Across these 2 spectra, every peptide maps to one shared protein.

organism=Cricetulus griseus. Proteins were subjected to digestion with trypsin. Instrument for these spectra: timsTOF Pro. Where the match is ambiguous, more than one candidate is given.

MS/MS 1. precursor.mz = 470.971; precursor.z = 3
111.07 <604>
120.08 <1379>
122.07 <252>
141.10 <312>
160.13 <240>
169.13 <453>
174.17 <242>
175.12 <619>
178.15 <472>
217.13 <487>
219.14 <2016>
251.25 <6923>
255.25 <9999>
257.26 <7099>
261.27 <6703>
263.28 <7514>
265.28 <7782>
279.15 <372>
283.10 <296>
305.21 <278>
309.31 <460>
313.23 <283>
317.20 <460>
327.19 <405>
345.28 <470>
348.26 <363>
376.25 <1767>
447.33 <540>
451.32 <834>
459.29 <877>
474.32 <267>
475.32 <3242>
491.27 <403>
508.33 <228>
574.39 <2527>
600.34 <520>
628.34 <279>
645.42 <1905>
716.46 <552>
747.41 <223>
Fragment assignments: 348.26 -> a1 | 376.25 -> b1 | 447.33 -> a2 | 451.32 -> y1 | 475.32 -> b2 | 574.39 -> b3 | 645.42 -> b4 | 716.46 -> b5
Putative peptide: (tmtpro)-AVVAALMK(tmtpro)
P(correct): 98%

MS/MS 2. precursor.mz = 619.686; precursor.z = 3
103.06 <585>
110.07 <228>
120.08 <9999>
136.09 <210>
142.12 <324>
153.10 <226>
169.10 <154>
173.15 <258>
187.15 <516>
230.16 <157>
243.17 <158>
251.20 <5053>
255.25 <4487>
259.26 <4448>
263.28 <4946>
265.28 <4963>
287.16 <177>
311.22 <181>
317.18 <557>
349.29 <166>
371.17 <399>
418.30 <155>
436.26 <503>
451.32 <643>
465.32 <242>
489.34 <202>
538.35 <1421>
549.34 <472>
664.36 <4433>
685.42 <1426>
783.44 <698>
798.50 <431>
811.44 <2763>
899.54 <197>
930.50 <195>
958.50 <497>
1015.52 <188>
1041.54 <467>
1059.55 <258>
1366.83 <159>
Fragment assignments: 120.08 -> Imm-F | 436.26 -> b1 | 451.32 -> y1 | 538.35 -> y2 | 549.34 -> b2 | 664.36 -> b3 | 685.42 -> y3 | 783.44 -> a4 | 798.50 -> y4 | 811.44 -> b4 | 899.54 -> y5 | 930.50 -> a5 | 958.50 -> b5 | 1041.54 -> b6-H2O | 1059.55 -> b6
Putative peptide: (tmtpro)-MLDFFTIFSK(tmtpro)
P(correct): 99%

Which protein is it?
Signal recognition particle receptor subunit alpha (Srpra, G3HFJ5).

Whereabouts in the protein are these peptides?
MLDFFTIFSK (1-10), AVVAALMK (628-635).

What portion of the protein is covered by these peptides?
18/636 residues (3%).